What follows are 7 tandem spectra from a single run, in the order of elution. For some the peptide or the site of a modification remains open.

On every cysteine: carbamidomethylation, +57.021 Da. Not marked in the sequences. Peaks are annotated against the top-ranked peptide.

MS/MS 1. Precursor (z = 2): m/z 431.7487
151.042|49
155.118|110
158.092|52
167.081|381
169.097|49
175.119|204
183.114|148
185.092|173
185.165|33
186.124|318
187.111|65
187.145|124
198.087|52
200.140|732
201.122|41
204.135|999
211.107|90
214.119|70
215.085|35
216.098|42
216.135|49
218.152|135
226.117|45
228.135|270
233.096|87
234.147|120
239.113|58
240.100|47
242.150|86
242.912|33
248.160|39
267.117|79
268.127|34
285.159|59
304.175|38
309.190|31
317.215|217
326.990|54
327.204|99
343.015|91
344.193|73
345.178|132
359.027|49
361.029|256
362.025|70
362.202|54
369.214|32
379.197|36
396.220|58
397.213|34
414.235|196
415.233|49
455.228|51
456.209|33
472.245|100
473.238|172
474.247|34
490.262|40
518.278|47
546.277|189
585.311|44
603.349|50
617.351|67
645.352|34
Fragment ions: y2 +AK = 218.152, y3 +V = 317.215, y4++ +N = 216.135, b2 +RF = 304.175, b4 +QN = 546.277, b5 +V = 645.352, y2-H2O = 200.140, y2-NH3 = 201.122, y4-NH3 = 414.235, y6-NH3++ = 345.178, a5 = 617.351
Best candidate: RFQNVAK, fairly high, 90%
Residues whose order the peaks leave open: R1-F2, A6-K7

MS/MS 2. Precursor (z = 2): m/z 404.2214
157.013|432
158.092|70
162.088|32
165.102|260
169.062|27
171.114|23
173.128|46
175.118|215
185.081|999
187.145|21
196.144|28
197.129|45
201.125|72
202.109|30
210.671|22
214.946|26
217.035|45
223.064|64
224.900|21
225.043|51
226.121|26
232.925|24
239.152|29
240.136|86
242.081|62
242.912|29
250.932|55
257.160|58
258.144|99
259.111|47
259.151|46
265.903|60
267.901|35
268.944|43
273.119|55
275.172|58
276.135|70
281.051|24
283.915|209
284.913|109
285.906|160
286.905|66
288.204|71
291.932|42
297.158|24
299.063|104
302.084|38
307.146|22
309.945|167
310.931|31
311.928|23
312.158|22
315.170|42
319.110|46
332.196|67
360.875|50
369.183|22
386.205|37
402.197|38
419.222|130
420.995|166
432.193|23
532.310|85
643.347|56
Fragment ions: y2 +QK = 275.172, y3 +G = 332.196, y4 +S = 419.222, y5 +L = 532.310, b2 +FQ = 276.135, y2-H2O = 257.160, y2-NH3 = 258.144, y3-NH3 = 315.170, y4-NH3 = 402.197, y6-NH3 = 643.347, b2-NH3 = 259.111
Best candidate: FQLSGQK, fairly high, 90%
Residues whose order the peaks leave open: F1-Q2, Q6-K7

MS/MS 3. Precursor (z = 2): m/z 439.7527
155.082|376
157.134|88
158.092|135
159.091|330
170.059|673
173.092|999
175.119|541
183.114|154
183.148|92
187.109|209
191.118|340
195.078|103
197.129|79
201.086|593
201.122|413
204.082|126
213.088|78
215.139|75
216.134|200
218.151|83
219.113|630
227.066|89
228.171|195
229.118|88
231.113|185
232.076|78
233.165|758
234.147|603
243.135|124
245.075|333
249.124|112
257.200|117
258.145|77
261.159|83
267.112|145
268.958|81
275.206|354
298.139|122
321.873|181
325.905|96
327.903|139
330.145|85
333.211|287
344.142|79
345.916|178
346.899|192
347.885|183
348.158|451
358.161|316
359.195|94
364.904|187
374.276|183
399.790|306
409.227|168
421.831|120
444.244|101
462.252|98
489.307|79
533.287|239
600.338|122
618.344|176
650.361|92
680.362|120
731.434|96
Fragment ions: y2 +KK = 275.206, y3 +V = 374.276, y4 +D = 489.307, y5 +E = 618.344, y6 +L = 731.434, b2 +FL = 261.159, y5-H2O = 600.338, a2 = 233.165
Best candidate: FLEDVKK, fairly high, 90%
Protein match: Alpha-1-antitrypsin (SERPINA1, P01009)
Location: 154-160
Species: Homo sapiens
Residues whose order the peaks leave open: none

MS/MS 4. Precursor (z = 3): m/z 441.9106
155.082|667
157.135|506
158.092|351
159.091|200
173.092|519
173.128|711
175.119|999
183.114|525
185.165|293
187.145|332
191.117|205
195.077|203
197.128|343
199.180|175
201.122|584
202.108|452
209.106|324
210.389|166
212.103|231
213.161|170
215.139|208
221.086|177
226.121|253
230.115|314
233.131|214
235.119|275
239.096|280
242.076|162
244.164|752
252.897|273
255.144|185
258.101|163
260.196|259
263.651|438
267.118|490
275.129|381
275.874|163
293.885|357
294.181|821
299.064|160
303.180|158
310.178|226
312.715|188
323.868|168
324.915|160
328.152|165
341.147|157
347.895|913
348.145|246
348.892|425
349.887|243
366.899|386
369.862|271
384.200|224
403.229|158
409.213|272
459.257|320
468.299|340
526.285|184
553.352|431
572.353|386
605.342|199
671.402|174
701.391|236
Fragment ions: y2 +LK = 260.196, y4 +HA = 468.299, y5 +H = 605.342, y5++ = 303.180, b2 +AT = 173.092, b2-H2O = 155.082, b3-H2O = 226.121
Best candidate: ATATQFVHHALK, fairly high, 90%
Protein match: Ras GTPase-activating protein 1 (RASA1, P20936)
Location: 804-815
Species: Homo sapiens
Residues whose order the peaks leave open: A1-T2, A3-V7, H9-A10, L11-K12

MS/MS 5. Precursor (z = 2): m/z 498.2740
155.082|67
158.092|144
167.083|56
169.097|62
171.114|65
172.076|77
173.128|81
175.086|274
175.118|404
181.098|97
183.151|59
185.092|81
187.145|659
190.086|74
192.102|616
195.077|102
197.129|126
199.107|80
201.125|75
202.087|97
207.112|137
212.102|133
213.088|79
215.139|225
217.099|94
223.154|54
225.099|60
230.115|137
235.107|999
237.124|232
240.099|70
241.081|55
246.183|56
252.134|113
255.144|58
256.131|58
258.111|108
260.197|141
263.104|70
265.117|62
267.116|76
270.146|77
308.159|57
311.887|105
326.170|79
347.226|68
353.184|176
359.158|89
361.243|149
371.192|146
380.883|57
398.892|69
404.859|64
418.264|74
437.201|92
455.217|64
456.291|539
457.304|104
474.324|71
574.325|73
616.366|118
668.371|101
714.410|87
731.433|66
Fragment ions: y2 +LK = 260.197, y3 +T = 361.243, y4 +L = 474.324, y6 +QE = 731.433, b2 +YT = 265.117, y4-NH3 = 457.304, y6-NH3 = 714.410, a2 = 237.124
Best candidate: YTQELTLK, fairly high, 90%
Protein match: Integrin alpha-6 (ITGA6, P23229)
Location: 587-594
Species: Homo sapiens
Residues whose order the peaks leave open: Y1-T2, Q3-E4, L7-K8

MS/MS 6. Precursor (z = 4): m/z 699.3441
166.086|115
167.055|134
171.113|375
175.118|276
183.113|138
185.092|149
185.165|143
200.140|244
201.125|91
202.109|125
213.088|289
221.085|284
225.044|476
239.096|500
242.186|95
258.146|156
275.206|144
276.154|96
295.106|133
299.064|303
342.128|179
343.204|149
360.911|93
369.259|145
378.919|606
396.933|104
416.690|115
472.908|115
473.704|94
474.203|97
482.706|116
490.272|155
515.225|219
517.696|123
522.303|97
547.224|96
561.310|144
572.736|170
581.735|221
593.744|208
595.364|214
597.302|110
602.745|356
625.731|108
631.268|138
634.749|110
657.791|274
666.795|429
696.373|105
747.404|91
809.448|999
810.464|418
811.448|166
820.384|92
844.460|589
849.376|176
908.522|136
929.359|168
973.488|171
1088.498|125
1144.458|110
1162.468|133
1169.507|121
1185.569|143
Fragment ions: y2 +KK = 275.206, b3 +LVR = 369.259, b5 +PE = 595.364, b7 +VD = 809.448, b8 +V = 908.522, a2 = 185.165
Best candidate: LVRPEVDVM[Oxidation]CTAFHDNEETFLKK, low, 60%

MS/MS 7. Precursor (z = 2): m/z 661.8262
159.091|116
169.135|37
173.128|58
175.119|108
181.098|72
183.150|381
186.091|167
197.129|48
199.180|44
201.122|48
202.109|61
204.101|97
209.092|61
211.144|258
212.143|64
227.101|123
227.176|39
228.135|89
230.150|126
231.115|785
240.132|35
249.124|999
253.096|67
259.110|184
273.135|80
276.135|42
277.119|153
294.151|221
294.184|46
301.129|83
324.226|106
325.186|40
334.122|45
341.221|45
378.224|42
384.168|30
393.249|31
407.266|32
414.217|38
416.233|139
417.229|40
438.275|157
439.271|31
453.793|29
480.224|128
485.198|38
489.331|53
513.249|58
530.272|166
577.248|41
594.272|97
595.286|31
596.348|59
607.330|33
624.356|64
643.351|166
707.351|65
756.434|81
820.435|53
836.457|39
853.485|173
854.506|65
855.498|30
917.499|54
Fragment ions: y2 +M[Oxidation]K = 294.151, y3 +W = 480.224, y4 +N = 594.272, y5 +L = 707.351, y6 +L = 820.435, y7 +P = 917.499, b2 +EF = 277.119, y2-CH4SO = 230.150, y3-CH4SO = 416.233, y4-CH4SO = 530.272, y4-NH3 = 577.248, b2-H2O = 259.110, b4-H2O = 485.198, a2 = 249.124, int PLL = 324.226, int LLN = 341.221, int LNW = 414.217, int PLLN = 438.275, int PLLNW = 624.356, W immonium = 159.091
Best candidate: EFEPLLNWM[Oxidation]K, high, 99%
Protein match: Endoplasmin (HSP90B1, P14625)
Location: 614-623
Species: Homo sapiens
Residues whose order the peaks leave open: E1-F2, M9-K10

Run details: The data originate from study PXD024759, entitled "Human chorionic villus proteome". Sample: Homo sapiens. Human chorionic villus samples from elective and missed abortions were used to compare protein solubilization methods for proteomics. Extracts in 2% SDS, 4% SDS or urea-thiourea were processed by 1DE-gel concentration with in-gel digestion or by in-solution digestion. Sample details: material: chorionic villus. Proteins were proteolysed with trypsin. Instrument of acquisition: Q Exactive.